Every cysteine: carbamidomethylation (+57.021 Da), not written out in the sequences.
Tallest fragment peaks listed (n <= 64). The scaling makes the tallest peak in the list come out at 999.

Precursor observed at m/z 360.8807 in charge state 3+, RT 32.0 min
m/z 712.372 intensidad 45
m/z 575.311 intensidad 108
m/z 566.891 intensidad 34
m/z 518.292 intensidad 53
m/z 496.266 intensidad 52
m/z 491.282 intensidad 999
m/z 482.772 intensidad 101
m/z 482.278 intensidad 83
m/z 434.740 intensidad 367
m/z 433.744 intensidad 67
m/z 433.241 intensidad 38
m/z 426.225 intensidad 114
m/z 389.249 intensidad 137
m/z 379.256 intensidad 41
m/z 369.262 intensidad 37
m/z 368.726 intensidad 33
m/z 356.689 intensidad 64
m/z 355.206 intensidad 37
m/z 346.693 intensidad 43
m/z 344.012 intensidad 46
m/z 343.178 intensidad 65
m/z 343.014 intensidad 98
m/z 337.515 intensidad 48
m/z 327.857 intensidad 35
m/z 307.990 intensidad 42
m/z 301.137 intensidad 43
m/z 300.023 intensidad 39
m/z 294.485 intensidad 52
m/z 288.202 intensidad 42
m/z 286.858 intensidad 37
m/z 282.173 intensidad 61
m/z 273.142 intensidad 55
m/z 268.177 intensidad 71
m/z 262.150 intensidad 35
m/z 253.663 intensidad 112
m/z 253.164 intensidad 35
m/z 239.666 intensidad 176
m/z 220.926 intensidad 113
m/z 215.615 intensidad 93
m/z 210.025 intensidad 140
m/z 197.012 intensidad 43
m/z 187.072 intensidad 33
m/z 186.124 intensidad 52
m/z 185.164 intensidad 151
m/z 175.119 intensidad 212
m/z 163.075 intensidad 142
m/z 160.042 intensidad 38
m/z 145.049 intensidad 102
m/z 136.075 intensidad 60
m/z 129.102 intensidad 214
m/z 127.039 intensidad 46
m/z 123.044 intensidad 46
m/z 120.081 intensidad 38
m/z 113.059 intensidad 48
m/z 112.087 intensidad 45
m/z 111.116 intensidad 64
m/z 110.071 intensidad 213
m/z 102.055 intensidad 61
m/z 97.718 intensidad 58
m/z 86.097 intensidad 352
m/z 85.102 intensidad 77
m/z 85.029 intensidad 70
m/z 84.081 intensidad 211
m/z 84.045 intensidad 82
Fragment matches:
mz,ion
175.119,y1 +R
288.202,y2 +L
389.249,y3 +T
518.292,y4 +E
575.311,y5 +G
712.372,y6 +H
356.689,y6(2+)
434.740,y7(2+) +R
491.282,y8(2+) +I
327.857,y8(3+)
369.262,b3 +VIR
253.663,b4(2+) +H
282.173,b5(2+) +G
346.693,b6(2+) +E
186.124,y3-H2O(2+)
426.225,y7-NH3(2+)
482.278,y8-H2O(2+)
482.772,y8-NH3(2+)
185.164,a2
355.206,precursor-NH3(3+)
187.072,int(GE)
84.045,E-H2O immonium
86.097,L/I immonium
102.055,E immonium
110.071,H immonium
112.087,R-NH3 immonium
Best candidate: VIRHGETLR, 99%
Modified residues: none | Elemental formula: C46H81N17O13 | Monoisotopic mass: 1079.6200 Da | Error: +0.3 ppm | Intensity explained: 57% | Cleavages seen: 8 of 8 | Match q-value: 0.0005 | Precursor neutral mass: 1079.620 Da | Specificity: one end was not made by the enzyme

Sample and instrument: Organisms in this study: Homo sapiens and Mus musculus. The enzyme used for digestion was trypsin. Instrument of acquisition: Q Exactive.